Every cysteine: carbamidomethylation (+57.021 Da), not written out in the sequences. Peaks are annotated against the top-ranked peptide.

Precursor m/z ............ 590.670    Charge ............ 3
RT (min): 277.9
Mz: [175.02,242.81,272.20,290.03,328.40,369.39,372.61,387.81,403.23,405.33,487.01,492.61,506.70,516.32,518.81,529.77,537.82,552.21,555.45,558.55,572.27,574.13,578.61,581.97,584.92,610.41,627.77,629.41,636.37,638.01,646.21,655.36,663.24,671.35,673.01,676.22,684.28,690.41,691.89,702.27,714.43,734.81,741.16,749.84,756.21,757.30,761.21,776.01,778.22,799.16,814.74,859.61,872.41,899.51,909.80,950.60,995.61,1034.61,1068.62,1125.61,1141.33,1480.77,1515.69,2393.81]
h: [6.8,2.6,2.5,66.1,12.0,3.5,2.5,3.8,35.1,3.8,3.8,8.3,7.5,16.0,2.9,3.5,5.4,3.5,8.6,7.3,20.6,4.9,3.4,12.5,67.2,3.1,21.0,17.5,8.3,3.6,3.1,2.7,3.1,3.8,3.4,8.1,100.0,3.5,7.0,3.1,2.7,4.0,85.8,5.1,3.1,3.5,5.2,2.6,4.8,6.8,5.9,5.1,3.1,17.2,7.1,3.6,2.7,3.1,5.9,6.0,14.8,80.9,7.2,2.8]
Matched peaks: 175.02 (y1+ +R), 290.03 (y2+ +D), 403.23 (y3+ +L), 516.32 (y4+ +I), 629.41 (y5+ +I), 691.89 (y12++), 757.30 (y13++ +M), 814.74 (y14++ +N), 572.27 (b6+), 899.51 (b9+ +DIV), 506.70 (b10++ +I), 1141.33 (b11+ +E), 627.77 (b12++ +I), 684.28 (b13++ +I), 1480.77 (b14+ +L), 741.16 (b14++), 272.20 (y2-H2O+), 555.45 (b6-NH3+), 584.92 (prec-H2O+++)
Proposed sequence: AANMALDIVIEIILDR [99%]
Modified residues: none
Molecular formula: C78H136N20O24S
Share of listed intensity explained: 73%
Bond coverage: 11 of 15
Protein match: Adenylate kinase (adk, A0A975BKU8)
Protein positions: 102-117
Stretches of unproven order: A5-L6, D7-V9

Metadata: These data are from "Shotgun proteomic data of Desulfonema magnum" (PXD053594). Species sampled: Desulfonema magnum str. Montpellier. The study asks how the sulfate-reducing Desulfobacteraceae family achieves its broad substrate range, using proteogenomics of six representative species grown on many substrates. This dataset holds shotgun proteomes of Desulfonema magnum cells grown with different single organic substrates (aliphatic acids and aromatic compounds), one run per substrate here. Recorded for this sample: material: cells; medium: benzoate; extract: whole-cell lysate, in-solution tryptic digest (shotgun). Cleaved with trypsin. What were the spectra measured on? Bruker Daltonics amaZon series. Expect fragment mass errors of up to 0.5 m/z.